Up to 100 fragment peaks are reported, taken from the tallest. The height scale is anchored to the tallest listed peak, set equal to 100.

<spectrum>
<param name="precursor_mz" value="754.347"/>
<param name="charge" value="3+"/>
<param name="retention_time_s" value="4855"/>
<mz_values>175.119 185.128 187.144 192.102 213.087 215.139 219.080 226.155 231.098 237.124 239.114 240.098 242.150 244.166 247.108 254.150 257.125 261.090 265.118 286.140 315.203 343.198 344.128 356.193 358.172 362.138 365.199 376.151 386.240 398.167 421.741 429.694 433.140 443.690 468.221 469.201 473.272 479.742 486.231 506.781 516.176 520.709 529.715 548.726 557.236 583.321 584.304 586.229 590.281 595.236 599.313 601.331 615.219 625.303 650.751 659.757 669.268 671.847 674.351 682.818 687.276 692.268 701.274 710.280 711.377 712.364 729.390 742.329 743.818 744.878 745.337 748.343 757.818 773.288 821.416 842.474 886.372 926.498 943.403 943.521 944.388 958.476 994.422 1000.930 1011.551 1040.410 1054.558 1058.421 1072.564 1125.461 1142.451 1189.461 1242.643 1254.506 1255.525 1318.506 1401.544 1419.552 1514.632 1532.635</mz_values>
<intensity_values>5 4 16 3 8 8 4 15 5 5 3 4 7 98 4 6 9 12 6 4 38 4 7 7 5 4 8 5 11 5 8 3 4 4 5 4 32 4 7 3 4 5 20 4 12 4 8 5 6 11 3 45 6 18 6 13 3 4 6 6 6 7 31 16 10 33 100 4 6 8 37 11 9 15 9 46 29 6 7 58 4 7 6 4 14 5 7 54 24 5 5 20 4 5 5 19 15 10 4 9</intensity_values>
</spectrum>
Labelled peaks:
y2+ +PK 244.166
y3+ +A 315.203
y4+ +A 386.240
y5+ +S 473.272
y6+ +Q 601.331
y7+ +Q 729.390
y7++ 365.199
y8+ +I 842.474
y8++ 421.741
y9+ +T 943.521
y10+ +E 1072.564
y14++ 744.878
b6+ 615.219
b8+ +SA 773.288
b9+ +L 886.372
b9++ 443.690
b10+ +G 943.403
b11+ +D 1058.421
b11++ 529.715
b12+ +M 1189.461
b12++ 595.236
b13+ +E 1318.506
b13++ 659.757
b14+ +T 1419.552
b14++ 710.280
b15+ +I 1532.635
y2-H2O+ 226.155
y6-H2O+ 583.321
y6-NH3+ 584.304
y7-H2O+ 711.377
y7-NH3+ 712.364
y7-H2O++ 356.193
y9-NH3+ 926.498
y10-H2O+ 1054.558
b11-CH4SO+ 994.422
b11-H2O+ 1040.410
b11-H2O++ 520.709
b12-CH4SO+ 1125.461
b12-H2O++ 586.229
b13-CH4SO+ 1254.506
b13-H2O++ 650.751
b14-H2O+ 1401.544
b14-H2O++ 701.274
b15-H2O+ 1514.632
b15-H2O++ 757.818
b20-NH3++ 1000.930
p-H2O+++ 748.343
int. AL 185.128
int. TI-CO 187.144
int. ET-H2O 213.087
int. TI 215.139
int. M(ox)A 219.080
int. ET 231.098
int. IQ 242.150
int. QQ 257.125
int. ME 261.090
int. LGD 286.140
int. TIQ 343.198
int. MET-H2O 344.128
int. QSAA 358.172
int. MET 362.138
int. GDME 433.140
First choice: GSDM(ox)AHSALGDMETIQQSAAPK
Conf.: confident
Not ruled out: none close
Modifications: oxidation on M4; Calculated mass: 2260.0100 Da; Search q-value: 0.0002; From protein: ADP-ribosylation factor GTPase activating protein 3, isoform H (ArfGAP3, A8JNX0); Species: Drosophila melanogaster; Observed mass: 2260.019 Da; Residues the ladder does not order: G1-H6, S7-A8, P21-K22

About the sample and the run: The sample is from Drosophila melanogaster. S2R+ cells depleted by dsRNA over 6 days, MG132 for 6 h before RIPA lysis; SILAC heavy/light lysates mixed 1:1, in-gel trypsin digestion, C18 StageTips; LC-MS/MS on Q Exactive Plus, MaxQuant quantification. Sample conditions: strain: S2R+; material: cells; silac mix: Hakai knockdown (heavy) vs lacZ control knockdown (light), forward. Protein digestion was performed with trypsin. Tandem mass spectra were obtained on Q Exactive Plus by means of HCD fragmentation.